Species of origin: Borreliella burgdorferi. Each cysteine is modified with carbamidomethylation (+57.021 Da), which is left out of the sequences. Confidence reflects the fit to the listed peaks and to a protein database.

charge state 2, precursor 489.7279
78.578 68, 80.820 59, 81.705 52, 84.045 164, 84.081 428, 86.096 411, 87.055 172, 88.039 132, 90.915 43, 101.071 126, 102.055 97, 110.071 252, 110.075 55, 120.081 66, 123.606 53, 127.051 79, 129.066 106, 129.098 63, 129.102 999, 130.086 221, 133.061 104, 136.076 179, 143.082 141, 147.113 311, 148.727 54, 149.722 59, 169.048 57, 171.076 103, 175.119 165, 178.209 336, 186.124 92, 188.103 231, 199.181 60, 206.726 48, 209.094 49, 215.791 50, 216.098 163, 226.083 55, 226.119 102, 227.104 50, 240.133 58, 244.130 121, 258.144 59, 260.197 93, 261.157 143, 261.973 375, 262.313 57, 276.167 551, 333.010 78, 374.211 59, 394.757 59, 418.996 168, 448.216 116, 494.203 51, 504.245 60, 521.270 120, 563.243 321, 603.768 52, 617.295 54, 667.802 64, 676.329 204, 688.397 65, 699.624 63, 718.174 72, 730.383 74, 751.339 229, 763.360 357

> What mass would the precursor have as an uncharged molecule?
The expression (m/z − 1.00728) × 2 evaluates to 977.441 Da.

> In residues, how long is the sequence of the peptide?
Number of residues: 9.

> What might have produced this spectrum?
- NTSLN(+0.98)GDTR, confident, 99%

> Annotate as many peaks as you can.
276.167 = y2, 86.096 = Imm-L/I, 763.360 = y7, 563.243 = y5, 188.103 = a2, 676.329 = y6, 87.055 = a1, 175.119 = y1, 216.098 = b2, 88.039 = Imm-D, 448.216 = y4

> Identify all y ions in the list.
y1, y2, y4, y5, y6 and y7.

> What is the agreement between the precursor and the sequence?
A theoretical m/z of 489.7280 puts the error at -0.2 ppm.